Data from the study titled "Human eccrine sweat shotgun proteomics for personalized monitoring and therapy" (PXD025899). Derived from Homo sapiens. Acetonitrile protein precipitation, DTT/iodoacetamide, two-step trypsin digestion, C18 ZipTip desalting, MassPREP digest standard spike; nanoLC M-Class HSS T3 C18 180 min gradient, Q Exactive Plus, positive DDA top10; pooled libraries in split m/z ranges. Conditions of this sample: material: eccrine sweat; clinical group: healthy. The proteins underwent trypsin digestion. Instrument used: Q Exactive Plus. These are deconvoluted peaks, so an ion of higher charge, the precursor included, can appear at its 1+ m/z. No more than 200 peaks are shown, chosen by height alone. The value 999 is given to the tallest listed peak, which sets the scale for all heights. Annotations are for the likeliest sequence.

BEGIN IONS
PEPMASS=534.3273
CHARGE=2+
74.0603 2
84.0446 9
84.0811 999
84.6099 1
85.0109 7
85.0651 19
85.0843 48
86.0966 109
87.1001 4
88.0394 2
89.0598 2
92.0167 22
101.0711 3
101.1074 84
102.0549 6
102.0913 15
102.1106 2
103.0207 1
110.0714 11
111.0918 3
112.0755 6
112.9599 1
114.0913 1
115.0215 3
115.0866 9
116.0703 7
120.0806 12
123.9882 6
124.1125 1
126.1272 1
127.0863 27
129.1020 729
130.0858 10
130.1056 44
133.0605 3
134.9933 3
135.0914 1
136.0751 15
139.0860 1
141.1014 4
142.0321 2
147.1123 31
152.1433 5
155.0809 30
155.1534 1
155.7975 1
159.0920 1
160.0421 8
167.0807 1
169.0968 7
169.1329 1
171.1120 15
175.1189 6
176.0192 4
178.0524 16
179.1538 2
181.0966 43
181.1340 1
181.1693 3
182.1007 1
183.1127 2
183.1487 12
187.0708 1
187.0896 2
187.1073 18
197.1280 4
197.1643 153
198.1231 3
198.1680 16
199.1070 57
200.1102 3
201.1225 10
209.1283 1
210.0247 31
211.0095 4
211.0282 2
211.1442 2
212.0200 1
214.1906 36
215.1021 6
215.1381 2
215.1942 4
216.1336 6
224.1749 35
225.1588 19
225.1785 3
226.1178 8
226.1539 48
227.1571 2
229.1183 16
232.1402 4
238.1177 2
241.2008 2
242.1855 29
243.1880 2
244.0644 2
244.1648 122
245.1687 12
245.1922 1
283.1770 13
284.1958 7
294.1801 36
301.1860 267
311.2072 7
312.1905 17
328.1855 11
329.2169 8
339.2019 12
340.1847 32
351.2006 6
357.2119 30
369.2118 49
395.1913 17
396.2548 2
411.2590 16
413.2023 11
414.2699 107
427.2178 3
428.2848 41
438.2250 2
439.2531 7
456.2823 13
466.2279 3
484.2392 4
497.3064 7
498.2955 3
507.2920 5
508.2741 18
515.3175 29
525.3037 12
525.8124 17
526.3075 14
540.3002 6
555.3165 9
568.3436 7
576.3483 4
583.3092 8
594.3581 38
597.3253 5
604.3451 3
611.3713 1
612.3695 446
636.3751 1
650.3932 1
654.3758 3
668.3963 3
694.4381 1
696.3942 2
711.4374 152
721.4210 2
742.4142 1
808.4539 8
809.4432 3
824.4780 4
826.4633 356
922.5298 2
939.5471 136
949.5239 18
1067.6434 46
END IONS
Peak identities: 147.11 [y1 +K] | 244.16 [y2 +P] | 301.19 [y3 +G] | 414.27 [y4 +L] | 515.32 [y5 +T] | 612.37 [y6 +P] | 711.44 [y7 +V] | 826.46 [y8 +D] | 939.55 [y9 +I] | 242.19 [b2 +KI] | 357.21 [b3 +D] | 456.28 [b4 +V] | 654.38 [b6 +PT] | 824.48 [b8 +LG] | 129.10 [y1-H2O] | 130.09 [y1-NH3] | 226.15 [y2-H2O] | 283.18 [y3-H2O] | 497.31 [y5-H2O] | 498.30 [y5-NH3] | 594.36 [y6-H2O] | 808.45 [y8-H2O] | 809.44 [y8-NH3] | 922.53 [y9-NH3] | 224.17 [b2-H2O] | 225.16 [b2-NH3] | 339.20 [b3-H2O] | 340.18 [b3-NH3] | 439.25 [b4-NH3] | 636.38 [b6-H2O] | 101.11 [a1] | 214.19 [a2] | 329.22 [a3] | 428.28 [a4] | 525.81 [p-NH3^2+] | 1067.64 [p] | 127.09 [int. GP-CO] | 155.08 [int. GP] | 169.13 [int. VP-CO] | 171.11 [int. LG] | 181.10 [int. PT-H2O] | 187.11 [int. DV-CO] | 197.13 [int. VP] | 199.11 [int. PT] | 201.12 [int. ID-CO] | 215.10 [int. DV] | 215.14 [int. TL] | 229.12 [int. ID] | 294.18 [int. PTL-H2O] | 312.19 [int. PTL] | 328.19 [int. IDV] | 369.21 [int. PTLG] | 411.26 [int. VPTL] | 413.20 [int. DVPT] | 74.06 [Imm-T] | 84.08 [Imm-K-NH3] | 86.10 [Imm-L/I] | 88.04 [Imm-D] | 87.10 [Imm-L/I iso1] | 102.11 [a1 iso1] | 130.11 [y1-H2O iso1] | 182.10 [int. PT-H2O iso1] | 200.11 [int. PT iso1] | 215.19 [a2 iso1] | 225.18 [b2-H2O iso1] | 227.16 [y2-H2O iso1] | 243.19 [b2 iso1] | 245.17 [y2 iso1]
Call: KIDVPTLGPK
Probability correct: 99%
Lower-ranked matches: n/a
Modifications: none
Precursor mass error: +1.3 ppm
Intensity explained: 86%
From protein: Protein-glutamine gamma-glutamyltransferase E (TGM3, Q08188)
Taxon: Homo sapiens
Measured neutral mass: 1066.640 Da
Specificity: one end was not made by the enzyme
Residues whose order the peaks leave open: none